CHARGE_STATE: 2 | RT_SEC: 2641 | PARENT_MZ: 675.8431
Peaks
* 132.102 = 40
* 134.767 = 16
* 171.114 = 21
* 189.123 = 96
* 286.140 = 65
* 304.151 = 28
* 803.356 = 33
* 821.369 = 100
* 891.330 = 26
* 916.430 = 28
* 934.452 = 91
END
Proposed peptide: ITQYADELLDGL (prob. 0.90)
Mods: none; Chemical formula: C60H95N13O22; Calculated mass: 1349.6715 Da; Mass error: +0.1 ppm; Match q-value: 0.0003; Organism: Ferrimicrobium acidiphilum; Specificity: one end was not made by the enzyme; Order taken from the database: I1-E7
Annotation: y1 = 132.102, y2 = 189.123, y3 = 304.151, b7 = 821.369, b8 = 934.452, y2-H2O = 171.114, y3-H2O = 286.140, b7-H2O = 803.356

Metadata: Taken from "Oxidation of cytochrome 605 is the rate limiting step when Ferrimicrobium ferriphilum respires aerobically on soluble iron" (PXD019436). Derived from Ferrimicrobium acidiphilum DSM 19497. Recorded for this sample: strain: DSM 19497; material: cells. The proteins had been digested by trypsin. Data were collected with HCD fragmentation on Orbitrap Fusion.